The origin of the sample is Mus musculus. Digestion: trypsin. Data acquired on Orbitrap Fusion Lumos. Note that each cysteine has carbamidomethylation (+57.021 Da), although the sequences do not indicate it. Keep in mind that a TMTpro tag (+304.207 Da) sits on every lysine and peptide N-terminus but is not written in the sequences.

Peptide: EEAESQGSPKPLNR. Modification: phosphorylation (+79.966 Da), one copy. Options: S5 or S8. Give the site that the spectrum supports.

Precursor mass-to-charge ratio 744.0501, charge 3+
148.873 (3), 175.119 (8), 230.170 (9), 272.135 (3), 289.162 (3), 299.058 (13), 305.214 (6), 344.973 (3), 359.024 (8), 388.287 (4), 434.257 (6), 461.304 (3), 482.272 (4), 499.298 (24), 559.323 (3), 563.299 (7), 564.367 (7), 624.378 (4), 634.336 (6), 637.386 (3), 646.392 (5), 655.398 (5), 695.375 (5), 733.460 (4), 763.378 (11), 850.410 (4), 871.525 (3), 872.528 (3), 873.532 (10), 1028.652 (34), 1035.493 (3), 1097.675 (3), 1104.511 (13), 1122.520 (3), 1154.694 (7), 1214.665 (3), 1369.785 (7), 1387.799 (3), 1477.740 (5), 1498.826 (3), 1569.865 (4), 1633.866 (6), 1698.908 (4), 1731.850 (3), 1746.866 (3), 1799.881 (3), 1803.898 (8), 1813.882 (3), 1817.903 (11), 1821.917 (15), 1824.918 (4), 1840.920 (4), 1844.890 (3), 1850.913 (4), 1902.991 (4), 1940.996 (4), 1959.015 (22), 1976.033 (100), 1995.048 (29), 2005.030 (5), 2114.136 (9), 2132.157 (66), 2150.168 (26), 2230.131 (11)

The modification lies on S8, hence EEAESQGS[Phospho]PKPLNR. The modification must be on S8, not on S5, to fit b5 at 850.410 and b7 at 1035.493.

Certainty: confident
Explained peaks:
1028.652 → y6
499.298 → y4
1104.511 → b8-H3PO4
763.378 → b4
2230.131 → precursor
175.119 → y1
1154.694 → y8-H3PO4
563.299 → b2
1369.785 → y10-H3PO4
434.257 → b1
305.214 → intact tag
1633.866 → b10-H3PO4
634.336 → b3
1698.908 → y13-H3PO4
1569.865 → y12-H3PO4
482.272 → y4-NH3
850.410 → b5
1097.675 → y7-H3PO4
1035.493 → b7
289.162 → y2
1731.850 → b10
272.135 → y2-NH3
1498.826 → y11-H3PO4